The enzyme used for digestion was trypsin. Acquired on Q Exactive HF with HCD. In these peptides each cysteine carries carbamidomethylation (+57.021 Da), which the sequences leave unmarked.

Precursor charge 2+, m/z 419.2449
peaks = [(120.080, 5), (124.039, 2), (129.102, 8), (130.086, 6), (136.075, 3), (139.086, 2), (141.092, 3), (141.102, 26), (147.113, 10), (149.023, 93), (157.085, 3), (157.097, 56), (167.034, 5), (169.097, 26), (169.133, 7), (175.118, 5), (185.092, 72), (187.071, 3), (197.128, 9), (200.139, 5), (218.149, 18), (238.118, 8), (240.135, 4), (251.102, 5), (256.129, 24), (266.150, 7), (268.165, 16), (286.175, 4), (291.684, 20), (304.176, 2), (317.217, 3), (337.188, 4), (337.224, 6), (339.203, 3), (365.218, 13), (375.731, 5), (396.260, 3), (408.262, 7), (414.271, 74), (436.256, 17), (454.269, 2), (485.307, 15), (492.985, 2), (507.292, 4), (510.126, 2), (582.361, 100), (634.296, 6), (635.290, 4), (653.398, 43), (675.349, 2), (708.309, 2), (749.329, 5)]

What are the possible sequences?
{"SPAPAPVAK": "99%"}

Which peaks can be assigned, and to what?
582.361 = y6+, 414.271 = y4+, 185.092 = b2+, 157.097 = a2+, 653.398 = y7+, 169.097 = PA internal, 141.102 = PA-CO internal, 256.129 = b3+, 291.684 = y6++, 218.149 = y2+, 436.256 = PAPVA internal, 268.165 = APV internal, 485.307 = y5+, 365.218 = PAPV internal, 147.113 = y1+, 197.128 = PV internal, 129.102 = y1-H2O+, 238.118 = b3-H2O+, 169.133 = PV-CO internal, 266.150 = PAP internal, 130.086 = y1-NH3+, 375.731 = y8++, 200.139 = y2-H2O+, 337.188 = PAPA internal, 240.135 = APA internal, 339.203 = APVA internal, 396.260 = y4-H2O+, 317.217 = y3+

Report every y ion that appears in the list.
y1, y2, y3, y4, y5, y6, y7 and y8.

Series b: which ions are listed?
b2 and b3.

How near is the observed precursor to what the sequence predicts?
With a calculated m/z of 419.2451, the error comes to -0.4 ppm.

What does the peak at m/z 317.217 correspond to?
Ion: y3+. m/z: 317.217. Corresponds to the last 3 residues (VAK), charge 1+.